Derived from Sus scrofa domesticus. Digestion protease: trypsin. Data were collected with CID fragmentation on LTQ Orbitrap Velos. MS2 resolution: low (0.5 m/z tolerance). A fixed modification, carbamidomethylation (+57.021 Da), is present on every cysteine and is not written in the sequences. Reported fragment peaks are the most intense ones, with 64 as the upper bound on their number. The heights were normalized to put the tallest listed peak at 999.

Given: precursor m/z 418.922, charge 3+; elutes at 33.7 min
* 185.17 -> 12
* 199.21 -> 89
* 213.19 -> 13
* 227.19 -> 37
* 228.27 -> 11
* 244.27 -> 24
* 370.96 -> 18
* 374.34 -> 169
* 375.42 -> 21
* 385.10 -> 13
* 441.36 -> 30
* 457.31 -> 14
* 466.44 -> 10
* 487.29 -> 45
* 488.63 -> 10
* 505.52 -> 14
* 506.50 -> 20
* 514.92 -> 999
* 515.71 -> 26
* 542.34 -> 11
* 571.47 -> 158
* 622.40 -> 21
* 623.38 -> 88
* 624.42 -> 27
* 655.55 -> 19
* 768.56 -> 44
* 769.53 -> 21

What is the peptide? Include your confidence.
LIDKANLIQAR - 99%

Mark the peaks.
{"y3 +QAR": 374.34, "y4 +I": 487.29, "y4++": 244.27, "y9++": 514.92, "y10++ +I": 571.47, "b2 +LI": 227.19, "b6": 655.55, "b7 +L": 768.56, "b8++ +I": 441.36, "a2": 199.21, "y3 iso1": 375.42, "b7 iso1": 769.53}

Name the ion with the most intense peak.
That's y9++ at m/z 514.92, in other words the last 9 residues (DKANLIQAR), charge 2+.